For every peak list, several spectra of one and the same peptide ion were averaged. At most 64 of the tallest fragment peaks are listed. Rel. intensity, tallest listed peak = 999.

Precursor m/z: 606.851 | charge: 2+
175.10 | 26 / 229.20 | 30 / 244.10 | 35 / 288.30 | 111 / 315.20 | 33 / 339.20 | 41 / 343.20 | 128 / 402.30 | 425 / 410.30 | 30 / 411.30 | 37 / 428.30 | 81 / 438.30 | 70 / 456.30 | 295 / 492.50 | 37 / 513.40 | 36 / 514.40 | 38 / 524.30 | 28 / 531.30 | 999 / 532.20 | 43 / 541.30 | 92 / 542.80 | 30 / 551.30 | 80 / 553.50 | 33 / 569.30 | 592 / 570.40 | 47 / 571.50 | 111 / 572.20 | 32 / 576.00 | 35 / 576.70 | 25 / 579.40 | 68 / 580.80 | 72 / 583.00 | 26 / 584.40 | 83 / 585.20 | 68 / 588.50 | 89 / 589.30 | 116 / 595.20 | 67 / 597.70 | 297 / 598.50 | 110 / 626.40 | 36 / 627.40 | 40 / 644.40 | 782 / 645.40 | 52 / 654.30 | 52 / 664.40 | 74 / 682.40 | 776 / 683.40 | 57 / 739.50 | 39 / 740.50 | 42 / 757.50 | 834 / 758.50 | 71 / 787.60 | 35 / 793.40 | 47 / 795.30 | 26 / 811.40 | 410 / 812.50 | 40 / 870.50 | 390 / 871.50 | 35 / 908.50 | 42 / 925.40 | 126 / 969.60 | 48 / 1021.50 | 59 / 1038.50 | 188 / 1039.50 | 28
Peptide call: GGEVILLENLR 0.99
PTMs: none
Formula: C53H93N15O17
Monoisotopic mass: 1211.6874 Da
Share of listed intensity explained: 85%
Bond coverage: 8 of 10
Organism: Schizosaccharomyces pombe
Order taken from the database: G1-E3
Peaks accounted for: {"y1": 175.10, "b3": 244.10, "y2": 288.30, "a4": 315.20, "b4": 343.20, "y3": 402.30, "a5": 428.30, "b5-18": 438.30, "b5": 456.30, "y4": 531.30, "y4 M+1": 532.20, "a6 or y9-18^2": 541.30, "b6-18": 551.30, "b6": 569.30, "b6 M+1": 570.40, "precursor-18^2": 597.70, "y5-18": 626.40, "y5-17": 627.40, "y5": 644.40, "y5 M+1": 645.40, "b7-18": 664.40, "b7": 682.40, "b7 M+1": 683.40, "y6-18": 739.50, "y6-17": 740.50, "y6": 757.50, "y6 M+1": 758.50, "b8-18": 793.40, "b8": 811.40, "b8 M+1": 812.50, "y7": 870.50, "y7 M+1": 871.50, "b9-17": 908.50, "b9": 925.40, "y8": 969.60, "b10-17": 1021.50, "b10": 1038.50, "b10 M+1": 1039.50}

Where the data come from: The sample analysed here came from Schizosaccharomyces pombe. The peptide ions were fragmented by CID. Fragment m/z values are accurate only to about 0.5.